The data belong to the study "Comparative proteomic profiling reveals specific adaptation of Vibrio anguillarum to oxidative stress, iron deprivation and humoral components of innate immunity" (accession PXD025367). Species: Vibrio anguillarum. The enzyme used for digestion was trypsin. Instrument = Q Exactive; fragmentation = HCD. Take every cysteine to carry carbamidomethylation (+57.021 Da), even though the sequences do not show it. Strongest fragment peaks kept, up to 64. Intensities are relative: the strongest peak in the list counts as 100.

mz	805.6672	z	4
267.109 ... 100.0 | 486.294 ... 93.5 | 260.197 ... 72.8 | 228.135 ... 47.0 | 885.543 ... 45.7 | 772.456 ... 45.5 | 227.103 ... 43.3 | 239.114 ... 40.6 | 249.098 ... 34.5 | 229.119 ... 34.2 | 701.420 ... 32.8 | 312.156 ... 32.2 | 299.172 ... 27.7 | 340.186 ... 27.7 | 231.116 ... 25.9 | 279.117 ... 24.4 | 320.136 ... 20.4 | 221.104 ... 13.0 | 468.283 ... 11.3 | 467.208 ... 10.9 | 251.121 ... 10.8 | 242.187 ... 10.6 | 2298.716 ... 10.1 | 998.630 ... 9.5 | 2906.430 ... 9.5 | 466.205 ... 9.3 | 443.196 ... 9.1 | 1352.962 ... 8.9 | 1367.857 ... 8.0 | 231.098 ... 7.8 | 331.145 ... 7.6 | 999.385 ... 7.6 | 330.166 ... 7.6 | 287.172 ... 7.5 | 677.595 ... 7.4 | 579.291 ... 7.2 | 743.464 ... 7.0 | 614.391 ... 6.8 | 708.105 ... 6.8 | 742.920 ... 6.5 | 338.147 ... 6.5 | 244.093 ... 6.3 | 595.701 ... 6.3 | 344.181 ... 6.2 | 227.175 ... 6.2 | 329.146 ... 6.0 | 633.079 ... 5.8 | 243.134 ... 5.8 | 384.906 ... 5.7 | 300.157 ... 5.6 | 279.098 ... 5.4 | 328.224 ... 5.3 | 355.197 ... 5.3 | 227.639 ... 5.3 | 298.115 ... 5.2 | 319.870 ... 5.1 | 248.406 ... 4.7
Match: HEAQLGEGAAHEEALAFMVETILASKPELK
Est. probability: 0.90
PTMs: none | Calculated monoisotopic mass: 3218.6282 Da | Precursor mass error: +3.6 ppm | Protein: Acetate kinase (ackA, A0A191W4S3) | Residues: 51-80 | Organism: Vibrio anguillarum
Explained peaks:
267.109 ... 100.0 (b2) | 486.294 ... 93.5 (y4) | 260.197 ... 72.8 (y2) | 228.135 ... 47.0 (?) | 885.543 ... 45.7 (y8) | 772.456 ... 45.5 (y7) | 227.103 ... 43.3 (internal PE) | 239.114 ... 40.6 (a2) | 249.098 ... 34.5 (b2-H2O) | 229.119 ... 34.2 (internal VE) | 701.420 ... 32.8 (y6) | 312.156 ... 32.2 (internal VET-H2O) | 299.172 ... 27.7 (internal QLG) | 340.186 ... 27.7 (internal PEL) | 231.116 ... 25.9 (internal MV) | 279.117 ... 24.4 (internal FM) | 320.136 ... 20.4 (b3-H2O) | 221.104 ... 13.0 (?) | 468.283 ... 11.3 (y4-H2O) | 467.208 ... 10.9 (?) | 251.121 ... 10.8 (internal FM-CO) | 242.187 ... 10.6 (y2-H2O) | 2298.716 ... 10.1 (?) | 998.630 ... 9.5 (y9) | 2906.430 ... 9.5 (?) | 466.205 ... 9.3 (b4) | 443.196 ... 9.1 (?) | 1352.962 ... 8.9 (?) | 1367.857 ... 8.0 (?) | 231.098 ... 7.8 (internal ET) | 331.145 ... 7.6 (?) | 999.385 ... 7.6 (?) | 330.166 ... 7.6 (internal VET) | 287.172 ... 7.5 (internal ASK) | 677.595 ... 7.4 (?) | 579.291 ... 7.2 (b5) | 743.464 ... 7.0 (?) | 614.391 ... 6.8 (y5) | 708.105 ... 6.8 (?) | 742.920 ... 6.5 (?) | 338.147 ... 6.5 (b3) | 244.093 ... 6.3 (internal GEG) | 595.701 ... 6.3 (?) | 344.181 ... 6.2 (internal ETI) | 227.175 ... 6.2 (internal IL) | 329.146 ... 6.0 (internal EAQ) | 633.079 ... 5.8 (?) | 243.134 ... 5.8 (internal EL) | 384.906 ... 5.7 (?) | 300.157 ... 5.6 (internal LGE) | 279.098 ... 5.4 (?) | 328.224 ... 5.3 (internal TIL) | 355.197 ... 5.3 (internal KPE) | 227.639 ... 5.3 (?) | 298.115 ... 5.2 (?) | 319.870 ... 5.1 (?) | 248.406 ... 4.7 (?)